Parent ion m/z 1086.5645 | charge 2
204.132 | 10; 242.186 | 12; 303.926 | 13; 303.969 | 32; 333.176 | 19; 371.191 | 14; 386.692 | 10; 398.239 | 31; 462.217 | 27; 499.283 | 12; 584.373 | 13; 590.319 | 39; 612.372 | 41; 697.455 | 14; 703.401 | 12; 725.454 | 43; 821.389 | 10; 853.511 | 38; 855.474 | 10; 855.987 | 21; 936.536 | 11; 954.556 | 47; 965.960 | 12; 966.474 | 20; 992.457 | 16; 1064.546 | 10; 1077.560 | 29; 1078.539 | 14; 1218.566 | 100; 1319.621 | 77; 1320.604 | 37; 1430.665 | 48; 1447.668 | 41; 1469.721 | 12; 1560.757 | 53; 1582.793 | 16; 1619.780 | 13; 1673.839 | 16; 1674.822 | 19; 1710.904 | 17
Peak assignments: 1218.566 = y10 | 1319.621 = y11 | 1560.757 = y13 | 1430.665 = y12-NH3 | 954.556 = b9 | 725.454 = b7 | 612.372 = b6 | 1447.668 = y12 | 590.319 = y5 | 853.511 = b8 | 1077.560 = parent-H2O²⁺ | 462.217 = y4 | 333.176 = y3 | 1710.904 = b15 | 992.457 = y8 | 1673.839 = y14 | 1582.793 = b14 | 697.455 = a7 | 371.191 = int(GEAL) | 584.373 = a6 | 703.401 = y6 | 1469.721 = b13 | 499.283 = b5 | 965.960 = y17²⁺ | 242.186 = b2 | 936.536 = b9-H2O | 204.132 = y2
Rank 1: LKGEALLQTPEC[+57.0215]EIKEEGK 0.99
Monoisotopic mass: 2171.1144 Da; Precursor error: +0.0 ppm; Intensity explained: 77%; Cleavages seen: 12 of 18

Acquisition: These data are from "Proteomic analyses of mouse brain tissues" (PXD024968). Sample source (organism): Mus musculus. The study examines brain proteome changes in a creatine transporter (Slc6a8) knockout mouse model of creatine transporter deficiency and the effect of intranasal dodecyl creatine ester treatment. Label-free proteomics was done on cortex, hippocampus, cerebellum, brain stem and muscle from wild-type, vehicle-treated knockout and treated knockout mice (8 per group). This run set holds vehicle-treated knockout and wild-type mice. Digestion was done with trypsin. Fragmentation by HCD; spectra measured on Q Exactive HF.